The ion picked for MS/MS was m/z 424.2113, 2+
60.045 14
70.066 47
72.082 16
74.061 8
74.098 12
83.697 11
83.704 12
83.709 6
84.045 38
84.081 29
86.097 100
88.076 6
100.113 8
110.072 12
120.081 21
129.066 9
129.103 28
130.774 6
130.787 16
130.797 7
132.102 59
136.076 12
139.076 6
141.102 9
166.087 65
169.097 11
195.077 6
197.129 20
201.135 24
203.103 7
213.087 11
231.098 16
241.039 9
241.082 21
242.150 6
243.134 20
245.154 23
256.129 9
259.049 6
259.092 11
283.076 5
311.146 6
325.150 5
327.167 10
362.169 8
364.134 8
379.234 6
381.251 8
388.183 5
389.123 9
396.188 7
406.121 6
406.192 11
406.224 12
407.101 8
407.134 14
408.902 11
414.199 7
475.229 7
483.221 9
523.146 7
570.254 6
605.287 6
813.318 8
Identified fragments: 86.097: immonium L/I | 132.102: y1 | 70.066: immonium P | 84.045: immonium Q-NH3 | 243.134: y2-NH3 | 60.045: immonium S | 169.097: b2 | 327.167: b4 | 256.129: b3 | 483.221: b6-H2O | 141.102: a2 | 396.188: b5-H2O | 414.199: b5 | 242.150: y2-H2O | 570.254: b7-H2O
ID: APSASSSQL [very high]
Chemical formula: C34H58N10O15
Calculated mass: 846.4083 Da
Error: -0.3 ppm
Intensity explained: 37%
Backbone bonds with an ion: 5 of 8
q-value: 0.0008
From protein: Inactive tyrosine-protein kinase PRAG1 (PRAG1, Q86YV5)
Location: 915-923
Organism: Homo sapiens
Observed mass: 846.408 Da

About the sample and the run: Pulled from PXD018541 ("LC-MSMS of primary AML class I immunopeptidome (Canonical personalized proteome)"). Species of origin: Homo sapiens. The sample: material: leukemic blasts; clinical group: acute myeloid leukemia; extract: MHC class I peptides. Enzyme: none (no digestion step). Measured on Q Exactive HF.